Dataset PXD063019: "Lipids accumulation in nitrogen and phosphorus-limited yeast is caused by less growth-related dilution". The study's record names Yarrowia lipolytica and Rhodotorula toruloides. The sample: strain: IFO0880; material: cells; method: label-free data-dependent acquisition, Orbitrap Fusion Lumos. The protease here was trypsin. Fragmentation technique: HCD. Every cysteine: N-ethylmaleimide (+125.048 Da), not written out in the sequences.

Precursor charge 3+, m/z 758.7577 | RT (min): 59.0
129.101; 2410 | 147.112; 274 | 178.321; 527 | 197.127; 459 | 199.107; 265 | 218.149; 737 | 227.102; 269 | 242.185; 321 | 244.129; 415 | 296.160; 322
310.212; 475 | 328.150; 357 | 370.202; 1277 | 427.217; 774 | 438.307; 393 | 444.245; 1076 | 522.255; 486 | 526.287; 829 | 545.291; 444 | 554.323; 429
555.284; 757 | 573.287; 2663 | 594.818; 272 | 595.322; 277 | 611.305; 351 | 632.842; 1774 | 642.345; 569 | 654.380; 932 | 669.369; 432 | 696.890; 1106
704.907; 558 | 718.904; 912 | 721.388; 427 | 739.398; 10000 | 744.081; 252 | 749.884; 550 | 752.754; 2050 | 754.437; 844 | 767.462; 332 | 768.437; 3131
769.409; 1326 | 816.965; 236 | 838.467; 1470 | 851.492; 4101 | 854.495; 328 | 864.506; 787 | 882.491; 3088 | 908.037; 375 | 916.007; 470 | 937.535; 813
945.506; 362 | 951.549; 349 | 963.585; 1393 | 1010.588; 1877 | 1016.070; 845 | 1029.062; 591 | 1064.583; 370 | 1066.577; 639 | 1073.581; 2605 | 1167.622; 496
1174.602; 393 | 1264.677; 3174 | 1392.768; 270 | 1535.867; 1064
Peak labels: 129.101 (y1-H2O); 147.112 (y1); 197.127 (int PV); 199.107 (int PT); 218.149 (y2); 227.102 (b2-NH3); 242.185 (int IK); 244.129 (b2); 296.160 (int PPT); 310.212 (int LPV); 328.150 (int PTE); 370.202 (y7^2+); 427.217 (y4-NH3); 438.307 (int PVIK); 444.245 (y4); 522.255 (int PPTPE); 526.287 (int PTEVV); 545.291 (y5); 554.323 (b10^2+); 573.287 (b5); 632.842 (y12^2+); 642.345 (y6); 669.369 (b12^2+); 696.890 (y13^2+); 718.904 (b13^2+); 721.388 (y7-H2O); 739.398 (y7); 752.754 (precursor-H2O^3+); 768.437 (b14^2+); 769.409 (b7); 816.965 (b15^2+); 838.467 (y8); 851.492 (y16^2+); 854.495 (a8); 882.491 (b8); 908.037 (y17^2+); 916.007 (b17^2+); 937.535 (y9); 951.549 (y18^2+); 1010.588 (b9); 1016.070 (y19^2+); 1029.062 (b19^2+); 1064.583 (b20^2+); 1066.577 (y10); 1073.581 (y20^2+); 1167.622 (y11); 1264.677 (y12); 1392.768 (y13); 1535.867 (b14)
Peptide call: KDESLPVIKPTEVVPPTPEAK (prob. 99%)
PTMs: none | Elemental formula: C103H172N24O33 | Theoretical neutral mass: 2273.2519 Da | Bond coverage: 18 of 20 | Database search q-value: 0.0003 | From protein: Uncharacterized protein (FGENESH: predicted gene_5.73, A0A0K3CDJ5) | Position in protein: 966-986 | Taxon: Rhodotorula toruloides | Precursor neutral mass: 2273.251 Da